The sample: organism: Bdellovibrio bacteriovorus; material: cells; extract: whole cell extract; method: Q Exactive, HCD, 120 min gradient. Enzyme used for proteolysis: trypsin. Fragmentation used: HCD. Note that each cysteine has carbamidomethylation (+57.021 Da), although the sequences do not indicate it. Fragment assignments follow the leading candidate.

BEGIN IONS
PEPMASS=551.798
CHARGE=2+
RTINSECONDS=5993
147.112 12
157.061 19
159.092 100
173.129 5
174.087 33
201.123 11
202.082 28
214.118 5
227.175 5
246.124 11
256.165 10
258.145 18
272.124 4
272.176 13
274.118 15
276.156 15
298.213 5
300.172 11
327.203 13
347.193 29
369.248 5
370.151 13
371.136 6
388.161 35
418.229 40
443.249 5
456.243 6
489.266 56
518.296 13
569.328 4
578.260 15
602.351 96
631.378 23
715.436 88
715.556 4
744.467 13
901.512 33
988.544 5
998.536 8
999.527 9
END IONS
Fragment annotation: 147.112 -> y1+ +K; 276.156 -> y2+ +E; 347.193 -> y3+ +A; 418.229 -> y4+ +A; 489.266 -> y5+ +A; 602.351 -> y6+ +L; 715.436 -> y7+ +L; 901.512 -> y8+ +W; 988.544 -> y9+ +S; 202.082 -> b2+ +NS; 388.161 -> b3+ +W; 258.145 -> y2-H2O+; 370.151 -> b3-H2O+; 371.136 -> b3-NH3+; 174.087 -> a2+; 214.118 -> int. AAA; 227.175 -> int. LL; 246.124 -> int. SW-CO; 256.165 -> int. LAA; 272.124 -> int. AAE; 272.176 -> int. WL-CO; 274.118 -> int. SW; 298.213 -> int. LLA; 300.172 -> int. WL; 327.203 -> int. LAAA; 369.248 -> int. LLAA; 159.092 -> imm W
Proposed peptide: NSWLLAAAEK
Probability correct: 99%
Modifications: none | Formula: C50H79N13O15 | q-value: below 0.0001 | Measured neutral mass: 1101.581 Da | Residues whose order the peaks leave open: none